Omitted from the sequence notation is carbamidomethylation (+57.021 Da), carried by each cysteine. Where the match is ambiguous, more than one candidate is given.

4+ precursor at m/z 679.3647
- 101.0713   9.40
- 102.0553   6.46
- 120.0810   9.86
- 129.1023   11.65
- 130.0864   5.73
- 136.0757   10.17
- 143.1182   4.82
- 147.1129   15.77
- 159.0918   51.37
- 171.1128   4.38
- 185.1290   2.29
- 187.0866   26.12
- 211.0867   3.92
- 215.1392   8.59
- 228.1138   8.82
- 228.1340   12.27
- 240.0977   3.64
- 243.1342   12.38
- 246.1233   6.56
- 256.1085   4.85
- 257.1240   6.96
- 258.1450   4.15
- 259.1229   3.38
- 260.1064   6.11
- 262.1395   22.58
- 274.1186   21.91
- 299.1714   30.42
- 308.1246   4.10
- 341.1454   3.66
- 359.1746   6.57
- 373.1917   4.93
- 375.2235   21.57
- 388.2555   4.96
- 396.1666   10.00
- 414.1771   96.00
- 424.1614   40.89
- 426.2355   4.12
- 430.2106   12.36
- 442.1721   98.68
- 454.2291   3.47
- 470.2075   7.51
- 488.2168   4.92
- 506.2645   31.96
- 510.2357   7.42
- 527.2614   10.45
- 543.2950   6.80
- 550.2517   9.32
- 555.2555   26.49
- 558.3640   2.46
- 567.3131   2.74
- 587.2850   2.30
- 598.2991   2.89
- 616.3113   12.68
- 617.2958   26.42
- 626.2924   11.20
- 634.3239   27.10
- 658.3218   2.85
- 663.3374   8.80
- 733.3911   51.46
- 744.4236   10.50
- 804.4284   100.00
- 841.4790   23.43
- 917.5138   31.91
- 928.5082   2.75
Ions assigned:
147.1129,y1 +K
388.2555,y3 +IQ
558.3640,y5 +GI
744.4236,y7 +GE
841.4790,y8 +P
928.5082,y9 +S
243.1342,b2 +IE
663.3374,b6
129.1023,y1-H2O
130.0864,y1-NH3
258.1450,y2-NH3
215.1392,a2
101.0713,immonium Q
102.0553,immonium E
136.0757,immonium Y
Best match: IEISGYIEAAQQQILESPGEGIIQK, 0.90
Monoisotopic mass: 2713.4174 Da
Explained intensity: 13%
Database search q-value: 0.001
Protein: Efflux RND transporter periplasmic adaptor subunit (FUT82_12195, A0A0B7GRZ7)
Protein positions: 60-84

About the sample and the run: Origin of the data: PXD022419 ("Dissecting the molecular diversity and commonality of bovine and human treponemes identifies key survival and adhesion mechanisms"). Conditions of this sample: organism: Treponema phagedenis; material: cell pellet. Enzyme: trypsin. The mass spectrometer used for acquisition was Q Exactive.